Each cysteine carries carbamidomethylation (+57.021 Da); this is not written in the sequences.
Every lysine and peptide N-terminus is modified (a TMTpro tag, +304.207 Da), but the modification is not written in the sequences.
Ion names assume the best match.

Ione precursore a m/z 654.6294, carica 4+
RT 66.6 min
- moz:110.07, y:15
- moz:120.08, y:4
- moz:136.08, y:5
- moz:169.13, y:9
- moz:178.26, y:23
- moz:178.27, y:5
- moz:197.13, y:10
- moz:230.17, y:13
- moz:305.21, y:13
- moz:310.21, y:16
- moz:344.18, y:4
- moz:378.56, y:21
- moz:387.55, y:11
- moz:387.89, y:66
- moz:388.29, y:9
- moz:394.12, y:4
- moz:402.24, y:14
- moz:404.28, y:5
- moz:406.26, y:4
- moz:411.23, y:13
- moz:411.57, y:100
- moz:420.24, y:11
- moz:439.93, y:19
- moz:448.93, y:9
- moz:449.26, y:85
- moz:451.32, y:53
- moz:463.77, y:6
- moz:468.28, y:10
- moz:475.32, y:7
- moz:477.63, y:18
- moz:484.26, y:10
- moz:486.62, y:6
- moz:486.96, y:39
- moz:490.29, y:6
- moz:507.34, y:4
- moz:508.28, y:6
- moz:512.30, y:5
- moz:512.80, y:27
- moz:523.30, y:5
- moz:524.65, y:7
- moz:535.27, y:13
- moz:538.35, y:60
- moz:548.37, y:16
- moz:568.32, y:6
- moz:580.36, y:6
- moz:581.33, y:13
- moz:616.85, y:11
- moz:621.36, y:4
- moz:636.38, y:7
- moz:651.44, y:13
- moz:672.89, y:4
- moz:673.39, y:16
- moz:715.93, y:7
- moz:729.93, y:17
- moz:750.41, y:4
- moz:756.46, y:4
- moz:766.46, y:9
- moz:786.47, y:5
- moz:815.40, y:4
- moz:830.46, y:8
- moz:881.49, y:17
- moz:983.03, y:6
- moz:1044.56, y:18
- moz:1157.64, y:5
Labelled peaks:
* 411.57 = b6^3+
* 449.26 = b7^3+
* 387.89 = b5^3+
* 538.35 = y2
* 451.32 = y1
* 486.96 = b8^3+
* 512.80 = b4^2+
* 1044.56 = y6
* 729.93 = b8^2+
* 881.49 = y5
* 673.39 = b7^2+
* 110.07 = immonium H
* 651.44 = y3
* 535.27 = b2
* 305.21 = intact tag
* 581.33 = b5^2+
* 616.85 = b6^2+
* 420.24 = b1
* 766.46 = y4
* 524.65 = b9^3+
* 983.03 = b12^2+
* 136.08 = immonium Y
* 786.47 = b9^2+
* 1157.64 = y7
* 394.12 = internal-YDD
Peptide call: DN[Deamidated]GKHALIIYDDLSK
Assignment confidence: confident, 99%
PTMs: deamidation on N2; Elemental formula: C99[13C]21H194N22[15N]6O35; Precursor mass error: +3.7 ppm; Backbone bonds with an ion: 13 of 14; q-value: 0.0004

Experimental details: In terms of species, the sample is from Mus musculus. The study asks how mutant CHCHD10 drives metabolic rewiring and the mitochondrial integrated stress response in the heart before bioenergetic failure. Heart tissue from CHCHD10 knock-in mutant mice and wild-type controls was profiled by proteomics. Sample conditions: material: heart. Enzyme used for proteolysis: trypsin. Spectra were recorded on Orbitrap Fusion Lumos using HCD fragmentation.